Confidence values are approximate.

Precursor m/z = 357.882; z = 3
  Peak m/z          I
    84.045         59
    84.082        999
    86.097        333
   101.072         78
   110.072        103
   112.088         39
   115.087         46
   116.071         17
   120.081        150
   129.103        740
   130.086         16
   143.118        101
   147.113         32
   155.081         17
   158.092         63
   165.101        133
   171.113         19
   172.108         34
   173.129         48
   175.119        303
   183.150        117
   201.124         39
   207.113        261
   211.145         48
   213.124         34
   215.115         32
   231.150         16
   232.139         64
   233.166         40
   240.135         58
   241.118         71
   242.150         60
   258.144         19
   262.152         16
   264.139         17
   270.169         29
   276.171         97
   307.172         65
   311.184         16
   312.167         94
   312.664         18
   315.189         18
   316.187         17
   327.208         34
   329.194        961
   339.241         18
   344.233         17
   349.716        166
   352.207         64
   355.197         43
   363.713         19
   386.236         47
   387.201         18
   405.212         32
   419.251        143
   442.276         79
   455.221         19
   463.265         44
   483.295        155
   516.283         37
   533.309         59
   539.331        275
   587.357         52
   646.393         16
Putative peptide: KEFKPLPGR
ID confidence: almost certain, 99%
Molecular formula: C50H82N14O12
Theoretical neutral mass: 1070.6237 Da
Bond coverage: 7 of 8
Species: Homo sapiens
Interpreted peaks: 84.082: imm. K-17 | 329.194: y3 | 86.097: imm. L/I | 175.119: y1 | 539.331: y5 | 120.081: imm. F | 165.101: y3^2 | 183.150: int. PL-28 | 276.171: int. FK | 312.167: y3-17 | 442.276: y4 | 241.118: b2-17 | 307.172: b5-17^2 | 232.139: y2 | 352.207: p-17^3 | 158.092: y1-17 | 84.045: imm. E-18 | 533.309: b4 | 240.135: b2-18 | 211.145: int. PL | 463.265: y8-18^2 | 112.088: imm. R-17 | 516.283: b4-17 | 405.212: b3 | 215.115: y2-17 | 270.169: y5^2 | 363.713: b6-17^2 | 258.144: b2 | 339.241: int. KPL | 387.201: b3-18 | 155.081: int. PG | 311.184: y3-18

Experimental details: Organism of origin: Homo sapiens. Protein cleavage by trypsin. Method used for fragmentation: HCD.